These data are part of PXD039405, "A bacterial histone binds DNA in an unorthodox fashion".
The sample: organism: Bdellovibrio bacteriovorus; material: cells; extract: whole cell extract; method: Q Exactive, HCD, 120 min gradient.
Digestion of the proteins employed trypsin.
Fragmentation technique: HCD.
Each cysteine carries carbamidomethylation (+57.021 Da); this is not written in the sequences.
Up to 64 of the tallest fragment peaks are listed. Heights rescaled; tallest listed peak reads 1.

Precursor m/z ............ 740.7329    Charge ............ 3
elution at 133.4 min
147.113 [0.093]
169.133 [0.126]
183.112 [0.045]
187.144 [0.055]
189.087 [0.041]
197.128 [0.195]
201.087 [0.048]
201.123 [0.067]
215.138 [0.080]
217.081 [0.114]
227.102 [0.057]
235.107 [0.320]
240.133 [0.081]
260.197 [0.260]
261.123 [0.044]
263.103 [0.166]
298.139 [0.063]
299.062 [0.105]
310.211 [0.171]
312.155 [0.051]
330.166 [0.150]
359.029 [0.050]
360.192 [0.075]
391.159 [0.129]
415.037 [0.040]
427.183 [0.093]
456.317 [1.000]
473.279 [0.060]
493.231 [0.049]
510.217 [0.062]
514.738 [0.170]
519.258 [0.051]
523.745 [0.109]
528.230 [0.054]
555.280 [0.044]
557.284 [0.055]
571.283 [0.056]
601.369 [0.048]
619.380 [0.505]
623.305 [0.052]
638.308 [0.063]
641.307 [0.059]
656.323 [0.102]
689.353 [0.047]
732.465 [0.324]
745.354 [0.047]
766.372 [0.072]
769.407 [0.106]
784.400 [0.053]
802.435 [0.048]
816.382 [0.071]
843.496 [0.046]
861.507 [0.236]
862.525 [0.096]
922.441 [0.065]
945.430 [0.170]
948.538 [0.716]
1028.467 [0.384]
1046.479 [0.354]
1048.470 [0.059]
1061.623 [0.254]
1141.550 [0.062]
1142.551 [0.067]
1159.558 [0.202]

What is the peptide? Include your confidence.
DFQKPEAETLLSEIYPVLK
Conf.: 99%

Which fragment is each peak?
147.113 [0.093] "y1"
169.133 [0.126] "int PV-CO"
183.112 [0.045] "int LS-H2O"
187.144 [0.055] "int TL-CO"
189.087 [0.041] "int SE-CO"
197.128 [0.195] "int PV"
201.087 [0.048] "int EA"
201.123 [0.067] "int LS"
215.138 [0.080] "int TL"
217.081 [0.114] "int SE"
227.102 [0.057] "int PE"
235.107 [0.320] "a2"
240.133 [0.081] "unknown"
260.197 [0.260] "y2"
261.123 [0.044] "int YP"
263.103 [0.166] "b2"
298.139 [0.063] "int PEA"
299.062 [0.105] "unknown"
310.211 [0.171] "int PVL"
312.155 [0.051] "int LSE-H2O"
330.166 [0.150] "int LSE"
359.029 [0.050] "unknown"
360.192 [0.075] "int YPV"
391.159 [0.129] "b3"
415.037 [0.040] "unknown"
427.183 [0.093] "int PEAE"
456.317 [1.000] "y4"
473.279 [0.060] "int IYPV"
493.231 [0.049] "int SEIY"
510.217 [0.062] "unknown"
514.738 [0.170] "b9-H2O++"
519.258 [0.051] "b4"
523.745 [0.109] "b9++"
528.230 [0.054] "int PEAET"
555.280 [0.044] "unknown"
557.284 [0.055] "unknown"
571.283 [0.056] "b10-H2O++"
601.369 [0.048] "unknown"
619.380 [0.505] "y5"
623.305 [0.052] "unknown"
638.308 [0.063] "unknown"
641.307 [0.059] "unknown"
656.323 [0.102] "unknown"
689.353 [0.047] "unknown"
732.465 [0.324] "y6"
745.354 [0.047] "b6"
766.372 [0.072] "unknown"
769.407 [0.106] "unknown"
784.400 [0.053] "unknown"
802.435 [0.048] "unknown"
816.382 [0.071] "b7"
843.496 [0.046] "y7-H2O"
861.507 [0.236] "y7"
862.525 [0.096] "unknown"
922.441 [0.065] "unknown"
945.430 [0.170] "b8"
948.538 [0.716] "y8"
1028.467 [0.384] "b9-H2O"
1046.479 [0.354] "b9"
1048.470 [0.059] "unknown"
1061.623 [0.254] "y9"
1141.550 [0.062] "b10-H2O"
1142.551 [0.067] "b10-H2O M+1"
1159.558 [0.202] "b10"

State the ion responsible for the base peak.
m/z 456.317 corresponds to y4, i.e. the last 4 residues (PVLK), charge 1+.

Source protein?
Aldehyde dehydrogenase (B9G79_07840, A0A1Z3N7R7, Bdellovibrio bacteriovorus), residues 49 to 67.